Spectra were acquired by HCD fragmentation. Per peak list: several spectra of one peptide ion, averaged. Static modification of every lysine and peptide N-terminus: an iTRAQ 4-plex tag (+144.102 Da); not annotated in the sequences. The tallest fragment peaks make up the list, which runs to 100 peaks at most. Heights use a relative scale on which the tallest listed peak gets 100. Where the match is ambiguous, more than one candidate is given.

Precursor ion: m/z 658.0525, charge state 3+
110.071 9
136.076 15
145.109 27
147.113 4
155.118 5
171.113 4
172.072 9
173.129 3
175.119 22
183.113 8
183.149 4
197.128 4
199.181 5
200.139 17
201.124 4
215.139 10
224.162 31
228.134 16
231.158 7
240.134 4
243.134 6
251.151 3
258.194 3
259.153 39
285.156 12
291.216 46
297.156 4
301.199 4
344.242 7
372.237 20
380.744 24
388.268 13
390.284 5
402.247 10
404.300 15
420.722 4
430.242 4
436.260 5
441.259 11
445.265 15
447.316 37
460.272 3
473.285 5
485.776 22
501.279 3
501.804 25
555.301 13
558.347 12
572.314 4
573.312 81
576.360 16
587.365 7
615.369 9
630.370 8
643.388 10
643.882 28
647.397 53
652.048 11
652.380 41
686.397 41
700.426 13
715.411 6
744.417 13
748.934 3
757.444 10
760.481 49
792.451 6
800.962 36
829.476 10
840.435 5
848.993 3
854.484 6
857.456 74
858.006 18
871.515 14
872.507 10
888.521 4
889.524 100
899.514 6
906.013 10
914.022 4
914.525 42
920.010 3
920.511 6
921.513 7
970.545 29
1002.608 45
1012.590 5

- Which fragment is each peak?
  145.109  cleaved tag
171.113  int IG
172.072  int GN
173.129  int IS-CO
175.119  y1
183.113  int IS-H2O
200.139  int NI-CO
201.124  int IS
215.139  int IE-CO
224.162  y2^2
228.134  int NI
231.158  a1
243.134  int IE
259.153  b1
285.156  int NIG
344.242  a2
372.237  b2
380.744  y5^2
402.247  int EK
436.260  y6-H2O^2
441.259  b3-H2O
445.265  y6^2
447.316  y2
473.285  int AEK
501.804  y7^2
555.301  b4-H2O
558.347  y8^2
573.312  b4
576.360  y3
615.369  y9^2
630.370  y4-NH3
643.882  y10^2
647.397  y4
652.048  precursor-H2O^3
652.380  precursor-NH3^3
686.397  b5
700.426  y11^2
748.934  y12-NH3^2
757.444  y12^2
760.481  y5
792.451  y13-NH3^2
800.962  y13^2
829.476  a7
840.435  b7-NH3
848.993  y14-NH3^2
857.456  b7
871.515  y6-H2O
872.507  y6-H2O M+1
889.524  y6
899.514  b14^2
970.545  b8
1002.608  y7

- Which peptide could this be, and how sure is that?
  NISNIGNLIEIAEKR (high)

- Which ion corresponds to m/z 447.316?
  The signal at m/z 447.316 is annotated y2: the last 2 residues (KR), charge 1+.